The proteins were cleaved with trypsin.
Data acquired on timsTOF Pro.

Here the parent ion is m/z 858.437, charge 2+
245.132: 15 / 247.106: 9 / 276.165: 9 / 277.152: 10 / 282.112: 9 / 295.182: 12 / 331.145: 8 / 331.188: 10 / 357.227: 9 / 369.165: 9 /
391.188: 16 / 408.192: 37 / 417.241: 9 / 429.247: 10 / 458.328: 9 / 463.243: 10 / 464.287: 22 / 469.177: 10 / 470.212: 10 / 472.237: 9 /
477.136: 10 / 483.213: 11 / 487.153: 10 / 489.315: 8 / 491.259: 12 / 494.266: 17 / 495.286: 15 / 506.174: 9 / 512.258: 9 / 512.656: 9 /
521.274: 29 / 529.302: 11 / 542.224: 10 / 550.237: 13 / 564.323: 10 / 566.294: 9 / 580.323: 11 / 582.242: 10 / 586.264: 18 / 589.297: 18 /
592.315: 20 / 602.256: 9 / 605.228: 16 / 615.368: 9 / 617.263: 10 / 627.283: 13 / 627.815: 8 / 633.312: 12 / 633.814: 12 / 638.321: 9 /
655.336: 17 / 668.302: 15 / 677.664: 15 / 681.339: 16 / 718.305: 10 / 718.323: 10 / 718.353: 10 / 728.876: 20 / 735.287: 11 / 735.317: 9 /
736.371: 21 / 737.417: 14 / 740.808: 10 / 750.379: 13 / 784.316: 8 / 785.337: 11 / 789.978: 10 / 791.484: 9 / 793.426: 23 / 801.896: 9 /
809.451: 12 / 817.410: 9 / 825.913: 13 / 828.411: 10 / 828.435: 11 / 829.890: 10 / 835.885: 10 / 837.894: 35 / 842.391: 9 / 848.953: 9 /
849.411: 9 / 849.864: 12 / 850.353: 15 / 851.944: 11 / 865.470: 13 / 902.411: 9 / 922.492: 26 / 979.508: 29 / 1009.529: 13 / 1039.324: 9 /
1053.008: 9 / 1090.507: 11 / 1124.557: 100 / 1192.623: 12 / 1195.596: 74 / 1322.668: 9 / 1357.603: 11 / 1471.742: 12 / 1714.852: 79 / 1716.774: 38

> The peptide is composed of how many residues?
16 amino acid residues.

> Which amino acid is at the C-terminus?
Lysine, written K.

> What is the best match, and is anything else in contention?
MLYLADSGQSSVGLFK
Confidence in the match: 99%

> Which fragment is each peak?
1124.56 y11; 1195.60 y12; 408.19 b3; 521.27 b4; 922.49 y9; 464.29 y4; 736.37 y14++; 592.32 b5; 589.30 y12-H2O++; 245.13 b2; 737.42 y7; 1009.53 y10; 865.47 y8; 1471.74 y14; 564.32 a5; 277.15 y2-NH3

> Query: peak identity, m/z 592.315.
Assignment for m/z 592.315: b5, i.e. the first 5 residues (MLYLA), charge 1+.

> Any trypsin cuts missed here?
None present.